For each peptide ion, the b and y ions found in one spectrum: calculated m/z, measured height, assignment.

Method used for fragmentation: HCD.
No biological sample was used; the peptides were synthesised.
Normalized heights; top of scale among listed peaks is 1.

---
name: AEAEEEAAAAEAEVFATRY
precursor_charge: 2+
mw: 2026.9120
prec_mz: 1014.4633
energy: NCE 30
peak_mz: [201.087,272.124,338.182,401.167,439.230,510.267,530.209,657.336,659.252,730.289,756.404,801.326,872.363,885.446,943.400,956.484,1072.443,1085.526,1143.480,1156.563,1227.600,1298.638,1369.675,1756.802]
i: [0.39,0.62,0.15,0.24,0.19,0.43,0.21,0.57,0.13,0.32,0.32,0.37,0.25,0.29,0.11,0.53,0.05,0.65,0.02,1.00,0.86,0.64,0.03,0.03]
annotation: ["b2","b3","y2","b4","y3","y4","b5","y5","b6","b7","y6","b8","b9","y7","b10","y8","b11","y9","b12","y10","y11","y12","y13","y16"]

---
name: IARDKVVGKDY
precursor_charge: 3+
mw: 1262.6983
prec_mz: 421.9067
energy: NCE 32
peak_mz: [182.081,185.128,291.150,292.679,297.108,340.684,341.230,342.214,391.748,404.732,420.259,425.203,456.257,462.245,482.225,484.306,540.296,541.819,575.814,581.293,584.352,680.361,683.420,782.488,839.510]
i: [0.60,0.06,0.07,0.14,0.20,0.02,0.06,0.88,0.12,0.03,0.02,0.20,0.24,0.04,0.76,0.26,0.06,0.14,0.57,0.65,1.00,0.05,0.21,0.09,0.07]
annotation: ["y1","b2","y5^2+","b5^2+","y2","y6^2+","b3","b6^2+","b7^2+","y7^2+","b8^2+","y3","b4","y8^2+","y4","b9^2+","y9^2+","b10^2+","y10^2+","y5","b5","y6","b6","b7","b8"]

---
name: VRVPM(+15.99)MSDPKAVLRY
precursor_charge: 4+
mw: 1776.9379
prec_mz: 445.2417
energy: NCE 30
peak_mz: [182.081,226.653,256.177,300.170,338.182,355.245,365.691,375.237,409.207,423.763,451.266,466.720,481.277,524.793,550.335,560.297,590.313,599.333,621.372,663.831,664.347,730.374,749.467,846.520]
i: [0.08,0.06,0.09,0.15,0.04,0.23,0.02,0.10,0.04,1.00,0.14,0.04,0.02,0.05,0.08,0.03,0.12,0.19,0.36,0.01,0.01,0.02,0.08,0.02]
annotation: ["y1","b4^2+","b2","b5^2+","y2","b3","b6^2+","y6^2+","b7^2+","y7^2+","y3","b8^2+","y8^2+","y9^2+","y4","y14^3+","y10^2+","b5","y5","y11^2+","b12^2+","b6","y6","y7"]

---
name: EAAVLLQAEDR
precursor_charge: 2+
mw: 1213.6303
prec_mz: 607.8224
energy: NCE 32
peak_mz: [175.119,201.087,272.124,290.146,309.646,366.188,371.193,419.188,422.730,484.277,490.226,597.361,618.284,731.368,844.452,943.521,1014.558]
i: [0.22,0.32,0.61,0.15,0.01,0.02,0.20,0.08,0.01,0.07,0.32,0.01,0.56,0.93,1.00,0.24,0.17]
annotation: ["y1","b2","b3","y2","y5^2+","y6^2+","b4","y3","y7^2+","b5","y4","b6","y5","y6","y7","y8","y9"]